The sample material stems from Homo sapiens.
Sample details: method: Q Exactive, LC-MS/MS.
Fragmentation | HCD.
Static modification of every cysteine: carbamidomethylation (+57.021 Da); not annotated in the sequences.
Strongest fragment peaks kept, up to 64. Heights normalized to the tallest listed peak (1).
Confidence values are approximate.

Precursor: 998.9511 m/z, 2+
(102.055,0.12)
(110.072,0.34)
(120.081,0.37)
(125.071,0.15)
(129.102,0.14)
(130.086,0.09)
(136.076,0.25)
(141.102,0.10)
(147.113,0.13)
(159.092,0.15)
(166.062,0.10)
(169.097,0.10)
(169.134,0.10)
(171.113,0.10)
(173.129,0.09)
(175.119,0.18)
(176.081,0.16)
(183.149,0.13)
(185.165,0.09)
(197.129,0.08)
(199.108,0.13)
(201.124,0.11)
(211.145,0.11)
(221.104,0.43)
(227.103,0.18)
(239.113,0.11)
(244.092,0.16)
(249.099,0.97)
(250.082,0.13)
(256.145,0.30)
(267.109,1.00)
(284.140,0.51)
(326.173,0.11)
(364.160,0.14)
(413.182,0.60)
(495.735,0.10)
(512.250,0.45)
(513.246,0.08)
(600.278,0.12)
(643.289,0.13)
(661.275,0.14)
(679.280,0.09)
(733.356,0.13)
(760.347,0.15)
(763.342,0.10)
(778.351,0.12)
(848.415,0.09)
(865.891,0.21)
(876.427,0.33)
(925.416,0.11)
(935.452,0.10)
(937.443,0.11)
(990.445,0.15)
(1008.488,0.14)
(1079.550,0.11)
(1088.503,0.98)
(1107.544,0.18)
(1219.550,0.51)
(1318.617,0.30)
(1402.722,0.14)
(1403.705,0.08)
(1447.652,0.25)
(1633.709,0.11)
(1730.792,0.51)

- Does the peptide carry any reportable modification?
  No reportable modification.

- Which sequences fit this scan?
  {"EHPWEVMPDLYFYRD": "99%"}

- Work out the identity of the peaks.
  a1: 102.055
Imm-H: 110.072
Imm-F: 120.081
Imm-Y: 136.076
Imm-W: 159.092
a2: 239.113
b2-H2O: 249.099
internal-PW-CO: 256.145
b2: 267.109
internal-PW: 284.140
internal-PDL: 326.173
b3: 364.160
internal-PWE: 413.182
internal-PWEV: 512.250
y4: 600.278
internal-PWEVM: 643.289
b5-H2O: 661.275
b5: 679.280
b6-H2O: 760.347
y5: 763.342
b6: 778.351
y13^2: 865.891
y6: 876.427
y14-H2O^2: 925.416
precursor-NH3^2: 990.445
y8: 1088.503
y9: 1219.550
y10: 1318.617
y11: 1447.652
y12: 1633.709
y13: 1730.792

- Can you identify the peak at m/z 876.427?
  m/z 876.427: y6, the last 6 residues (LYFYRD), charge 1+.

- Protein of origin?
  Small ribosomal subunit protein uS2B (RPSA2, A0A8I5KQE6), residues 192 to 206 (other genes whose proteins hold it: 1).

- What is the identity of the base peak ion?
  The peak at m/z 267.109 is assigned to b2, which represents the first 2 residues (EH), charge 1+.